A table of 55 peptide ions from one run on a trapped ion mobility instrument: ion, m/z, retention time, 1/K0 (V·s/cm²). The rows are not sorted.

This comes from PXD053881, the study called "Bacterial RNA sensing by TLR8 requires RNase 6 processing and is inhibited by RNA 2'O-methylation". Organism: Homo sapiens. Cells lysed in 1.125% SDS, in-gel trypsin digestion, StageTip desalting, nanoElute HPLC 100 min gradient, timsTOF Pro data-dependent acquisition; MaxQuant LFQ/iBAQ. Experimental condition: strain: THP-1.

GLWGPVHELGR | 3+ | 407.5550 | 48.1 min | 0.737
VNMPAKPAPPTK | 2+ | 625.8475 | 16.3 min | 0.932
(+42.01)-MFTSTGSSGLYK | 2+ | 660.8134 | 67.2 min | 1.012
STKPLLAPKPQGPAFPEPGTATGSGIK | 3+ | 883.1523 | 48.1 min | 1.073
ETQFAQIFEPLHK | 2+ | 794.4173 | 67.9 min | 1.049
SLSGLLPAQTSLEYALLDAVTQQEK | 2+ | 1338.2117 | 93.6 min | 1.361
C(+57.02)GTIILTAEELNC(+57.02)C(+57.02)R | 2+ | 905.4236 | 63.6 min | 1.100
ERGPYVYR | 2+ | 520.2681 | 9.4 min | 0.866
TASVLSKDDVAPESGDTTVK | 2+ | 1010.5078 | 29.5 min | 1.196
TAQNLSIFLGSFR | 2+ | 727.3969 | 81.1 min | 1.002
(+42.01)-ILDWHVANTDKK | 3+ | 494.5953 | 58.4 min | 0.767
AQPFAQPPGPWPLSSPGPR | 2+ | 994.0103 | 73.1 min | 1.157
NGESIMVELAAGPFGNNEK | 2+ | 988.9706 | 80.8 min | 1.150
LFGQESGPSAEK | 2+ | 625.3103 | 21.1 min | 0.903
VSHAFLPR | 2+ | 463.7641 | 35.1 min | 0.813
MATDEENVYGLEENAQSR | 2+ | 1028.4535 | 45.7 min | 1.157
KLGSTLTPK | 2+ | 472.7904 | 8.6 min | 0.844
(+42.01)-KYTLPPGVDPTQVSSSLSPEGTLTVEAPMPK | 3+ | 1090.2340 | 82.9 min | 1.086
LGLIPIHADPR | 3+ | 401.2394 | 48.1 min | 0.778
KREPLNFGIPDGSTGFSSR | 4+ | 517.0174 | 52.1 min | 0.862
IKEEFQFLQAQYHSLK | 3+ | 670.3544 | 59.4 min | 0.921
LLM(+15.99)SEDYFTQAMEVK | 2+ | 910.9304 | 72.6 min | 1.131
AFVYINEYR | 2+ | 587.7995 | 48.9 min | 0.909
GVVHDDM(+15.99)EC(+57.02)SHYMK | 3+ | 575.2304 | 9.7 min | 0.843
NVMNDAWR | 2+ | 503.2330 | 30.5 min | 0.835
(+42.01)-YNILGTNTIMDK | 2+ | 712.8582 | 77.5 min | 0.984
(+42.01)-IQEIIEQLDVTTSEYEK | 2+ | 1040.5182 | 91.7 min | 1.179
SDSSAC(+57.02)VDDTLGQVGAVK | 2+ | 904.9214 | 48.4 min | 1.105
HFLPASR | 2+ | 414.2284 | 9.9 min | 0.797
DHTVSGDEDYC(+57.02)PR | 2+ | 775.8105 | 12.6 min | 0.993
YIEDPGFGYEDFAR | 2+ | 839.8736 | 68.8 min | 1.066
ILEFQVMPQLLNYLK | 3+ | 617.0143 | 92.7 min | 0.896
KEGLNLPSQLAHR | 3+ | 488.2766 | 29.8 min | 0.812
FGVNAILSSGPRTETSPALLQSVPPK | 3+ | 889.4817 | 86.1 min | 0.996
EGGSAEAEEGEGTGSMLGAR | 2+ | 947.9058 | 29.4 min | 1.101
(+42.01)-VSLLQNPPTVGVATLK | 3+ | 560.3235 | 75.6 min | 0.831
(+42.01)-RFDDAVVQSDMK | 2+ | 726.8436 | 40.2 min | 0.992
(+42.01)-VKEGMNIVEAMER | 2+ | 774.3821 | 66.6 min | 1.021
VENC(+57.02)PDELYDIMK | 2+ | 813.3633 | 66.6 min | 1.038
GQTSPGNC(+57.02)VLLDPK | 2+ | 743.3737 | 35.8 min | 1.031
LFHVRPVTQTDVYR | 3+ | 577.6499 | 35.7 min | 0.854
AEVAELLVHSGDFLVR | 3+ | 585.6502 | 79.1 min | 0.864
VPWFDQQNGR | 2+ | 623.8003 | 43.8 min | 0.926
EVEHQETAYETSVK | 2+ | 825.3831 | 12.3 min | 1.048
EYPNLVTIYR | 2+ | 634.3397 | 62.4 min | 0.924
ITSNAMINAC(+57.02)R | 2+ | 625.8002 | 21.7 min | 0.914
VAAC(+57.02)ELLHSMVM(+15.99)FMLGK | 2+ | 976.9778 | 93.3 min | 1.237
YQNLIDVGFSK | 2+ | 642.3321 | 62.5 min | 0.915
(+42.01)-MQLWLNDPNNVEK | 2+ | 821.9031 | 61.4 min | 1.057
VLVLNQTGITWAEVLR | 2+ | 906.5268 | 86.2 min | 1.121
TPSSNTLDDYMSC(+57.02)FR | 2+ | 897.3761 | 69.0 min | 1.098
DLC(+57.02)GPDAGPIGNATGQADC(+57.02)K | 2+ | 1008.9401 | 42.2 min | 1.133
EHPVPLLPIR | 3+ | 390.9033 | 47.6 min | 0.746
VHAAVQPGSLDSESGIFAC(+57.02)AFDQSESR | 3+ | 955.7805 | 72.6 min | 1.003
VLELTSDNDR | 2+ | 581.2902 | 24.1 min | 0.908